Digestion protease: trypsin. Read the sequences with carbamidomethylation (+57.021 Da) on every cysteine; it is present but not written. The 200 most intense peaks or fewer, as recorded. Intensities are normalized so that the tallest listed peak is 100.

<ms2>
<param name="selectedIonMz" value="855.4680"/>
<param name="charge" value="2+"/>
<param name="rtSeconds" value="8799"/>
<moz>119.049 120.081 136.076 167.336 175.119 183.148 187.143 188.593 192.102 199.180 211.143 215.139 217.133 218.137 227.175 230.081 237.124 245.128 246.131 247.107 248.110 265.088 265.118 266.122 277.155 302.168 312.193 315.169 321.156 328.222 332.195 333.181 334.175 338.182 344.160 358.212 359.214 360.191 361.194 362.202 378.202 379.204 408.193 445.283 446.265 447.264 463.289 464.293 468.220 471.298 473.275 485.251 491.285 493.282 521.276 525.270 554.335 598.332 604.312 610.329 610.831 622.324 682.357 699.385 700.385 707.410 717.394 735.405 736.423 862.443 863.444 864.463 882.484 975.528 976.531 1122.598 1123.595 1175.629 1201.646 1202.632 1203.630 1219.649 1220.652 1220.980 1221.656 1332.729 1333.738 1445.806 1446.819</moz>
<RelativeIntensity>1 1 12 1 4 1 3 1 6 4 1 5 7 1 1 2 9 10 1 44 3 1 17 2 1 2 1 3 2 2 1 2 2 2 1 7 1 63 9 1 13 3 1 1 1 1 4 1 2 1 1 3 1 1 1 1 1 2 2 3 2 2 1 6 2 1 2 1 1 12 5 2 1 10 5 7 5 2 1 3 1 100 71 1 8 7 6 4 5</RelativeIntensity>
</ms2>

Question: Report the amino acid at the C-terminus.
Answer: R = arginine.

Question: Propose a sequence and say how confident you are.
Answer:
1) YTLLPFLYTLFYR (almost certain)

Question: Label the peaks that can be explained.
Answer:
- 175.119: y1
- 338.182: y2
- 485.251: y3
- 598.332: y4
- 699.385: y5
- 862.443: y6
- 975.528: y7
- 1122.598: y8
- 1219.649: y9
- 610.329: y9++
- 1332.729: y10
- 1445.806: y11
- 265.118: b2
- 378.202: b3
- 491.285: b4
- 735.405: b6
- 321.156: y2-NH3
- 468.220: y3-NH3
- 682.357: y5-NH3
- 1201.646: y9-H2O
- 1202.632: y9-NH3
- 247.107: b2-H2O
- 360.191: b3-H2O
- 473.275: b4-H2O
- 717.394: b6-H2O
- 237.124: a2
- 463.289: a4
- 707.410: a6
- 183.148: internal LP-CO
- 187.143: internal TL-CO
- 199.180: internal LL-CO
- 211.143: internal LP
- 215.139: internal TL
- 217.133: internal PF-CO
- 227.175: internal LL
- 245.128: internal PF
- 277.155: internal LY
- 328.222: internal TLL
- 358.212: internal LPF
- 471.298: internal LLPF
- 521.276: internal PFLY
- 525.270: internal FLYT
- 622.324: internal PFLYT
- 120.081: imm F
- 136.076: imm Y
- 218.137: internal PF-CO 13C
- 246.131: internal PF 13C
- 248.110: b2-H2O 13C
- 266.122: b2 13C
- 359.214: internal LPF 13C
- 361.194: b3-H2O 13C
- 379.204: b3 13C
- 464.293: a4 13C
- 610.831: y9++ 13C
- 700.385: y5 13C
- 863.444: y6 13C
- 976.531: y7 13C
- 1123.595: y8 13C
- 1203.630: y9-NH3 13C
- 1220.652: y9 13C
- 1221.656: y9 13C2
- 1333.738: y10 13C
- 1446.819: y11 13C

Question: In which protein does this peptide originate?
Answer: Sucrase-isomaltase, intestinal (Sis, F8VQM5), residues 683 to 695.